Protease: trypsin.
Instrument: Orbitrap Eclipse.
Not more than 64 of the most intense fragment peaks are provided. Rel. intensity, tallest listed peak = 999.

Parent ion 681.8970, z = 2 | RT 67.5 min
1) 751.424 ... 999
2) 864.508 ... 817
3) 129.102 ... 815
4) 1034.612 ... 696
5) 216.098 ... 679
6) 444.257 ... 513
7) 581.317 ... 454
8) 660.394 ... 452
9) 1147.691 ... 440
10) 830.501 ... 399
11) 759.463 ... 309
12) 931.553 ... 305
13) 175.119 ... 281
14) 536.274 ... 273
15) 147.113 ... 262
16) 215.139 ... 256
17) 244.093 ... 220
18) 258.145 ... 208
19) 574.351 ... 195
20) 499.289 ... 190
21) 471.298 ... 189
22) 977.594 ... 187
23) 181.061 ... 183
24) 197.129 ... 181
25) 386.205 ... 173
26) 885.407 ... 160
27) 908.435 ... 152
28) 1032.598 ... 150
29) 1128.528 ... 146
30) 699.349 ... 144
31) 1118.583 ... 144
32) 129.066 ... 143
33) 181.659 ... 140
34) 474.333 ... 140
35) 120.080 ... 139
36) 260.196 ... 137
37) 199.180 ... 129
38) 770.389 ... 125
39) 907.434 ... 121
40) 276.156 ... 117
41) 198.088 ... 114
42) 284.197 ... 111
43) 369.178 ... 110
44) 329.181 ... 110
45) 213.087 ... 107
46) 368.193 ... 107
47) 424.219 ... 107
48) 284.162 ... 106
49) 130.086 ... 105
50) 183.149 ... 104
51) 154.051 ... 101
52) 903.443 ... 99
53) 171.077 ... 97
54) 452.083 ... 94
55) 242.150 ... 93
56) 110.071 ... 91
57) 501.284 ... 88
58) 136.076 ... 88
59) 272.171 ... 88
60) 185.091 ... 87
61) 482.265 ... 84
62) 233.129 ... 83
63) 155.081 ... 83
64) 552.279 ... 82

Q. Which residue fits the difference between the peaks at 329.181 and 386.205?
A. Subtraction gives 57.024, which matches the residue mass of glycine (G) (57.021).

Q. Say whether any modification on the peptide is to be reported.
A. None to report.

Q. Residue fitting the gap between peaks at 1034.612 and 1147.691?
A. The step is 113.079; leucine or isoleucine (L/I) has residue mass 113.084 and matches it.

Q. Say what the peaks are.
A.
mz,ion
175.12,y1 +R
444.26,y4 +PAT
581.32,y5 +H
751.42,y7 +AV
864.51,y8 +I
977.59,y9 +L
1034.61,y10 +G
1147.69,y11 +L
574.35,y11(2+)
216.10,b2 +SQ
329.18,b3 +L
386.21,b4 +G
499.29,b5 +L
198.09,b2-H2O
368.19,b4-H2O
369.18,b4-NH3
482.27,b5-NH3
242.15,internal QL
284.20,internal LGL
110.07,immonium H

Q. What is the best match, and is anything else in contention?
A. SQLGLIAVHPATR [99%]
Probably co-isolated: AGDSTTAVGETLLK (2+, m/z 681.86): b2 129.07, y1 147.11, b3 244.09, y2 260.20, y4 474.33, y6 660.39, y7 759.46, y8 830.50, y9 931.55, y10 1032.60